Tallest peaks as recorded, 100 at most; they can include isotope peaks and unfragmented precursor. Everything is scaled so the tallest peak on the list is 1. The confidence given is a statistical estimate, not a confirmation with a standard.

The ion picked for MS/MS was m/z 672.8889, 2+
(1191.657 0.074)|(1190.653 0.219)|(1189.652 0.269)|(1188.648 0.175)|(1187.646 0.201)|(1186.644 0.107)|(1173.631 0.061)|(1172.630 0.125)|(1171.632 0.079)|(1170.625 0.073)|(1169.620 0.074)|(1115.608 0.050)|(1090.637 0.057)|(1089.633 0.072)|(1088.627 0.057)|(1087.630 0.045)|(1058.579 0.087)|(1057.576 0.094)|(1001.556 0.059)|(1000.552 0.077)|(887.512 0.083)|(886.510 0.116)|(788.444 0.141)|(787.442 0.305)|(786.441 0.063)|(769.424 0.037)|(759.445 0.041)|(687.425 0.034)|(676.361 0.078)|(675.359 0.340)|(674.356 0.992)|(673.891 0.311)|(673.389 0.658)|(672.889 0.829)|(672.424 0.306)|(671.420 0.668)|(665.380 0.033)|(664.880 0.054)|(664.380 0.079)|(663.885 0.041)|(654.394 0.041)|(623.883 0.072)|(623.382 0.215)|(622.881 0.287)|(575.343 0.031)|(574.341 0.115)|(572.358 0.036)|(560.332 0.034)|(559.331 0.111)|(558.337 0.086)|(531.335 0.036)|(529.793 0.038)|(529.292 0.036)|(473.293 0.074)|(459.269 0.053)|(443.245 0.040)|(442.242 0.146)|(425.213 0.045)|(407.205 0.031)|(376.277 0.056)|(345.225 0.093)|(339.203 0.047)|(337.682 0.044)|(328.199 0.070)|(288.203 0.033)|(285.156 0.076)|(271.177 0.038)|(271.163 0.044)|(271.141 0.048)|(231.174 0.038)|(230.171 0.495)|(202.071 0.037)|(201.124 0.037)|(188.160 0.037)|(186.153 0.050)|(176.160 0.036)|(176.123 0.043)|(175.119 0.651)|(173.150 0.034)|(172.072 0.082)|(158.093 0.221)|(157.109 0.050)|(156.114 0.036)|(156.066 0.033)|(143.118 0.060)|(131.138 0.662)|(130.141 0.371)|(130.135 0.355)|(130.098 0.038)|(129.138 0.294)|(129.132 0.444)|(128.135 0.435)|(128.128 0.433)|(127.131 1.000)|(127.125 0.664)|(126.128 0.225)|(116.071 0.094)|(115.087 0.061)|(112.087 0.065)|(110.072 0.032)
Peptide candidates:
- (tmt)-TK(succ)DIVNGLR (confidence 90%)
Mods: a TMT 6/10/11-plex tag on the N-terminus and succinylation on K2
Monoisotopic mass: 1343.7612 Da
Precursor error: +1.5 ppm
Share of listed intensity explained: 64%
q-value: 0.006
Source protein: F-actin-capping protein subunit beta (Capzb, P47757)
Residues: 236-244
Order taken from the database: T1-K2, D3-I4
Fragment assignments:
mz,ion
112.087,Imm-R-NH3
126.128,reporter ion
127.125,reporter ion
127.131,reporter ion
128.128,reporter ion
128.135,reporter ion
129.132,reporter ion
129.138,reporter ion
130.135,reporter ion
130.141,reporter ion
131.138,reporter ion
157.109,y1-H2O
158.093,y1-NH3
175.119,y1
176.123,y1 isotope
230.171,cleaved tag
231.174,cleaved tag isotope
271.141,internal VNG
271.177,y2-NH3
285.156,internal NGL
288.203,y2
328.199,y3-NH3
345.225,y3
442.242,y4-NH3
443.245,y4-NH3 isotope
459.269,y4
529.292,b7^2
529.793,b7^2 isotope
531.335,a2
558.337,y5
559.331,b2
560.332,b2 isotope
654.394,y6-NH3
663.885,parent-H2O^2
664.380,parent-NH3^2
664.880,parent-NH3^2 isotope
665.380,parent-NH3^2 2nd isotope
672.889,parent^2
673.389,parent^2 isotope
673.891,parent^2 2nd isotope
759.445,a4
769.424,b4-H2O
787.442,b4
788.444,b4 isotope
886.510,b5
887.512,b5 isotope
1000.552,b6
1001.556,b6 isotope
1057.576,b7
1058.579,b7 isotope

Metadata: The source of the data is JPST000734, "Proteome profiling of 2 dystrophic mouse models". Sample: Mus musculus. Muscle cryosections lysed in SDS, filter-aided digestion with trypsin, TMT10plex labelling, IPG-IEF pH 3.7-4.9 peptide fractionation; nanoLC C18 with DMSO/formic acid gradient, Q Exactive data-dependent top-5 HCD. Sample conditions: strain: C57BL/6 background; material: tibialis anterior muscle; health: mixed: healthy and Duchenne muscular dystrophy models; time: 80 weeks of age; multiplexed genotypes: wild type, mdx, mdx52 (3 mice each); fraction: IEF fraction 38. Protease: trypsin. Mass spectrometer Q Exactive, fragmentation HCD.